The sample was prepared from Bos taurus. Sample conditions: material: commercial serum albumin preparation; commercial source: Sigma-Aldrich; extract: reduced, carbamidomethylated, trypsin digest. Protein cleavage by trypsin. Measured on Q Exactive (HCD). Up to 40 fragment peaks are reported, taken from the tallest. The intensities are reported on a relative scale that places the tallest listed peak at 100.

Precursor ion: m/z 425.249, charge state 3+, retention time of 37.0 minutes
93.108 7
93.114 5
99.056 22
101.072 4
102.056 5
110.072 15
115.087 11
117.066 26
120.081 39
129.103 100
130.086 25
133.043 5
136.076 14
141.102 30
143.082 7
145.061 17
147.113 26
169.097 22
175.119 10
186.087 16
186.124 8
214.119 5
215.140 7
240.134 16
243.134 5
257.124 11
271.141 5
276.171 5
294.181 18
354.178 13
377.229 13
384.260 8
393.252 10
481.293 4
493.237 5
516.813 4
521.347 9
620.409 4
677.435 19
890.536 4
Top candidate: GSPAANVGVKVFK (high)
Molecular formula: C58H96N16O16 | Theoretical neutral mass: 1272.7190 Da | Share of listed intensity explained: 66% | Cleavages seen: 10 of 12 | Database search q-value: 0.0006 | Protein match: Transthyretin (TTR, O46375) | Taxon: Bos taurus | Precursor neutral mass: 1272.725 Da
Explained peaks:
117.066 a2
120.081 immonium F
129.103 y1-H2O
130.086 y1-NH3
145.061 b2
147.113 y1
214.119 a3
240.134 int. PAA
257.124 int. AAN
271.141 int. NVG
276.171 y2-H2O
294.181 y2
354.178 int. PAAN
377.229 y11+++
384.260 int. VGVK
393.252 y3
481.293 y9++
516.813 y10++
521.347 y4
620.409 y5
677.435 y6
890.536 y8